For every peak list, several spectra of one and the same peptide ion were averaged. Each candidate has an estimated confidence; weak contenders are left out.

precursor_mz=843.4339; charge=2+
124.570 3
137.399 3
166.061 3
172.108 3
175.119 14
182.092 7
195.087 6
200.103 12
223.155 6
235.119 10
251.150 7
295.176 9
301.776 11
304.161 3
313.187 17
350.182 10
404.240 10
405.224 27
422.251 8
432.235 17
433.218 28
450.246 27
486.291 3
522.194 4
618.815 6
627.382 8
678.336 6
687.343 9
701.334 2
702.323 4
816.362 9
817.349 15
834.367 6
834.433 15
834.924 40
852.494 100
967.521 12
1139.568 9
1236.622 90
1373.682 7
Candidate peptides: {"QAIHPGDDPQPLIER": "secure"}
PTMs: none
Theoretical neutral mass: 1684.8533 Da
Intensity explained: 91%
Cleavages seen: 9 of 14
Protein's organism: Escherichia coli
Labelled peaks:
124.570 3 ?
137.399 3 ?
166.061 3 ?
172.108 3 a2+
175.119 14 y1+
182.092 7 b2-H2O+
195.087 6 ?
200.103 12 b2+
223.155 6 IH-CO internal
235.119 10 HP internal
251.150 7 IH internal
295.176 9 b3-H2O+
301.776 11 ?
304.161 3 y2+
313.187 17 b3+
350.182 10 ?
404.240 10 ?
405.224 27 IHPG internal
422.251 8 a4+
432.235 17 b4-H2O+
433.218 28 b4-NH3+
450.246 27 b4+
486.291 3 ?
522.194 4 ?
618.815 6 y11++
627.382 8 y5+
678.336 6 y12-H2O++
687.343 9 y12++
701.334 2 b7-H2O+
702.323 4 b7-NH3+
816.362 9 b8-H2O+
817.349 15 b8-NH3+
834.367 6 b8+
834.433 15 prec-H2O++
834.924 40 prec-NH3++
852.494 100 y7+
967.521 12 y8+
1139.568 9 y10+
1236.622 90 y11+
1373.682 7 y12+

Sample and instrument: Species sampled: Escherichia coli. Which fragmentation method? HCD.